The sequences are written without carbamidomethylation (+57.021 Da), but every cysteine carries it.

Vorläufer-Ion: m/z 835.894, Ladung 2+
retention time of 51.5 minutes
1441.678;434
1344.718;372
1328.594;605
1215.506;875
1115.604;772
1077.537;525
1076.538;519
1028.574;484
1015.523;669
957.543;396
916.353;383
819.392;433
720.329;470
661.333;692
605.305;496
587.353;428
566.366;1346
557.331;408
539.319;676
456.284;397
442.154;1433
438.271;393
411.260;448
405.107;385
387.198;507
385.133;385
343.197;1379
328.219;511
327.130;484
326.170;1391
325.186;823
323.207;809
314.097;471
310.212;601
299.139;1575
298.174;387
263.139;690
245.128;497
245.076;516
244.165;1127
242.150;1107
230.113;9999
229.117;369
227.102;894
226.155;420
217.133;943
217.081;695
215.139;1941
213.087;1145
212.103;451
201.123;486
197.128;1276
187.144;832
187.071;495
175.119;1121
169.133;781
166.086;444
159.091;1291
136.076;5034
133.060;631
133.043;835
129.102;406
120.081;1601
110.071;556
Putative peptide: DGWFHTGDIGEILPN
Probability correct: 0.90
PTMs: none; Calculated monoisotopic mass: 1669.7736 Da; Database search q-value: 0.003; Neutral mass: 1669.773 Da; Peptide ends: one end was not made by the enzyme; Order not shown by the fragments: D1-D8, I9-E11
Fragment annotation:
230.113: y2
120.081: imm(F)
326.170: y3-NH3
343.197: y3
159.091: imm(W)
213.087: y2-NH3
1215.506: b11
325.186: y3-H2O
133.060: y1
1328.594: b12
110.071: imm(H)
212.103: y2-H2O
1441.678: b13
456.284: y4
438.271: y4-H2O
916.353: b8

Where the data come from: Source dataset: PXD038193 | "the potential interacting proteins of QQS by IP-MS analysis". The sample material stems from Arabidopsis thaliana. The sample: material: anthers; time: flower stage 12-15; genotype: wild type; extract: anti-FLAG immunoprecipitation. Enzymatic digestion was performed using trypsin. The measurements used LTQ as the mass spectrometer and HCD for fragmentation.